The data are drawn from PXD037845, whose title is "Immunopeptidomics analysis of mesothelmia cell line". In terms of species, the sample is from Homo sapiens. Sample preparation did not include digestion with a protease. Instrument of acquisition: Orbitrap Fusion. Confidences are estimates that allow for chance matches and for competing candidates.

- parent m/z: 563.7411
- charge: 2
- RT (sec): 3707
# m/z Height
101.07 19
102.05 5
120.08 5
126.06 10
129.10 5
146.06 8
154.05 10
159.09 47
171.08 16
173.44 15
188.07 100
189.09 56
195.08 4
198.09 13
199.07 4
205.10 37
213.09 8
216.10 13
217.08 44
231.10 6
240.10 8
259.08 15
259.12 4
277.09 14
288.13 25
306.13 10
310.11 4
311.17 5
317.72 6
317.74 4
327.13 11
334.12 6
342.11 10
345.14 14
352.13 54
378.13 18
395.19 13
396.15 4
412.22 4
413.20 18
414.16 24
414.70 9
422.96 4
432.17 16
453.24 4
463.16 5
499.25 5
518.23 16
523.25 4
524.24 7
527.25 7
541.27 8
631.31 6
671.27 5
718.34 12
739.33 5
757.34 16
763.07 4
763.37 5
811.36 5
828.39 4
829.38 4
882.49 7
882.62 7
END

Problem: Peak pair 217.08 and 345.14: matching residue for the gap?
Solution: The gap amounts to 128.06; the matching residue is glutamine (Q) at residue mass 128.06.

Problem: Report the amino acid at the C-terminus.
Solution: Tryptophan, symbol W.

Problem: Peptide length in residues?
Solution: The peptide is 9 residues long.

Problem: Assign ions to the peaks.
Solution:
205.10 y_1+ +W
352.13 y_2+ +M[Oxidation]
217.08 b_2+ +SE
345.14 b_3+ +Q
432.17 b_4+ +S
288.13 y_2-CH4SO+
334.12 y_2-H2O+
463.16 y_3-H2O+
518.23 y_4-CH4SO+
631.31 y_5-CH4SO+
718.34 y_6-CH4SO+
199.07 b_2-H2O+
327.13 b_3-H2O+
414.16 b_4-H2O+
527.25 b_5-H2O+
757.34 b_7-H2O+
189.09 a_2+
378.13 int(TEM[Oxidation])
102.05 immonium E
159.09 immonium W

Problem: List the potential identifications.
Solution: SEQSLTEM[Oxidation]W
Posterior probability: 99%